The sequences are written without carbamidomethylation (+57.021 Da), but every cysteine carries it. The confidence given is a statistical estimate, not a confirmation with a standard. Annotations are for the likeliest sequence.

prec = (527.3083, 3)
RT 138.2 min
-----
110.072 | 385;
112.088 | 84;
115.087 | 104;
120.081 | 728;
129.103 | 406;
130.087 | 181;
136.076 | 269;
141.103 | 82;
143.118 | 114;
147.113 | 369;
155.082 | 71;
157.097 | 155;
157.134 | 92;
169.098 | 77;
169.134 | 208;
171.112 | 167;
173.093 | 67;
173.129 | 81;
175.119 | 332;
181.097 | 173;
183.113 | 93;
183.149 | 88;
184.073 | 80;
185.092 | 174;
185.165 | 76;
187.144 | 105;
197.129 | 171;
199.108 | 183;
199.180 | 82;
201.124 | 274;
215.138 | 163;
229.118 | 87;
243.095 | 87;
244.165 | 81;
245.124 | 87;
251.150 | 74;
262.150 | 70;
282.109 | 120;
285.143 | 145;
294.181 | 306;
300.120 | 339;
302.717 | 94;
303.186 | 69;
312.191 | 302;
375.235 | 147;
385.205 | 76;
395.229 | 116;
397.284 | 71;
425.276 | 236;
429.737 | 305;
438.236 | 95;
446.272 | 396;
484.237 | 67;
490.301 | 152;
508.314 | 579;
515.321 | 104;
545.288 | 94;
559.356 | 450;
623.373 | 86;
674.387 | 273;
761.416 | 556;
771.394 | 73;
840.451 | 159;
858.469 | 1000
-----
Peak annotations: 112.088 -> imm. R-NH3 | 157.097 -> PS-CO internal | 169.134 -> PV-CO internal | 171.112 -> a2 | 173.129 -> IS-CO internal | 175.119 -> y1 | 181.097 -> b2-H2O | 183.113 -> IS-H2O internal | 185.092 -> PS internal | 187.144 -> TL-CO internal | 197.129 -> PV internal | 199.108 -> b2 | 201.124 -> IS internal | 215.138 -> TL internal | 229.118 -> DI internal | 245.124 -> y2-NH3 | 262.150 -> y2 | 282.109 -> PSD-H2O internal | 294.181 -> b3-H2O | 300.120 -> PSD internal | 312.191 -> b3 | 375.235 -> y3 | 395.229 -> TPVP internal | 397.284 -> a4 | 425.276 -> b4 | 429.737 -> y8++ | 446.272 -> y4 | 484.237 -> PSDIA internal | 508.314 -> b5-H2O | 559.356 -> y5 | 623.373 -> b6 | 674.387 -> y6 | 761.416 -> y7 | 840.451 -> y8-H2O | 858.469 -> y8
Ranked matches:
  PTLLTPVPSDIAISR (confidence 99%)
Modifications: none | Chemical formula: C71H122N18O22 | Calculated mass: 1578.8981 Da | Explained intensity: 65% | Species: Caenorhabditis elegans | Measured neutral mass: 1578.903 Da

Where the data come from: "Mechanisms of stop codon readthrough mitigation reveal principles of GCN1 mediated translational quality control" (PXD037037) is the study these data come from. Organisms in this study: Caenorhabditis elegans and Homo sapiens. The proteins were cleaved with trypsin. Acquisition details: instrument Q Exactive HF, fragmentation HCD.